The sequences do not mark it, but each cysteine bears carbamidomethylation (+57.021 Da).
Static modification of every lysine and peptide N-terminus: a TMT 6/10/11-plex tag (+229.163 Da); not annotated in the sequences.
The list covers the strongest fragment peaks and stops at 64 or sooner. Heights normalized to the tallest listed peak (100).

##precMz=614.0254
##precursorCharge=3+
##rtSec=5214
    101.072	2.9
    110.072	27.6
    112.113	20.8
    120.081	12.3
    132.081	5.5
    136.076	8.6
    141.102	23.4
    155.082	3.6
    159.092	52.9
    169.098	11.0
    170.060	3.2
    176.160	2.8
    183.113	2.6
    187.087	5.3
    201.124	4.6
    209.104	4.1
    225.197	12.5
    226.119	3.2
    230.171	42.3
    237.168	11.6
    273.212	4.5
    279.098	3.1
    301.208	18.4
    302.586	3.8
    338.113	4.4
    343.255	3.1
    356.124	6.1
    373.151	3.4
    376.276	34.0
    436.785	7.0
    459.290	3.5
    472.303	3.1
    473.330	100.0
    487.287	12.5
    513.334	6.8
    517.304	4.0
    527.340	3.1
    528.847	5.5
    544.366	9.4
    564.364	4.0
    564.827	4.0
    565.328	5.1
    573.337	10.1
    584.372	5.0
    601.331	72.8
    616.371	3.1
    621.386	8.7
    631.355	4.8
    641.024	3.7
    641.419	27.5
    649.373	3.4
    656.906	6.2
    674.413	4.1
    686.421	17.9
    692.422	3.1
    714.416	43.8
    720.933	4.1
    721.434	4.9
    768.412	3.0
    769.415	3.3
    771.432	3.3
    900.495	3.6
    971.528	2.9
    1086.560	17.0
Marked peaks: [(376.276, "y1 +K"), (473.330, "y2 +P"), (237.168, "y2++"), (544.366, "y3 +A"), (641.419, "y4 +P"), (301.208, "b1 +A"), (487.287, "b2 +W"), (601.331, "b3 +N"), (714.416, "b4 +I"), (900.495, "b5 +W"), (971.528, "b6 +A"), (1086.560, "b7 +D"), (527.340, "y3-NH3"), (273.212, "a1"), (459.290, "a2"), (573.337, "a3"), (686.421, "a4"), (141.102, "PA-CO internal"), (169.098, "PA internal"), (373.151, "WAD internal"), (159.092, "W immonium"), (230.171, "tag ion")]
Best hit: AWNIWADIPAPK
How sure: very strong, 99%
Not ruled out: none close
Elemental formula: C83[13C]8H136N18[15N]2O20 | Calculated monoisotopic mass: 1839.0449 Da | Error: +5.1 ppm | Explained intensity: 69% | Bond coverage: 11 of 11 | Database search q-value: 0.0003 | Organism: Mus musculus | Order not shown by the fragments: none

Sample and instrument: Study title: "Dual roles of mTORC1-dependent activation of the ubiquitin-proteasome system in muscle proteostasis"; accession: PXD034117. Sample source (organism): Mus musculus. Conditions of this sample: material: skeletal muscle. Protease used: trypsin. MS/MS acquired on Q Exactive HF.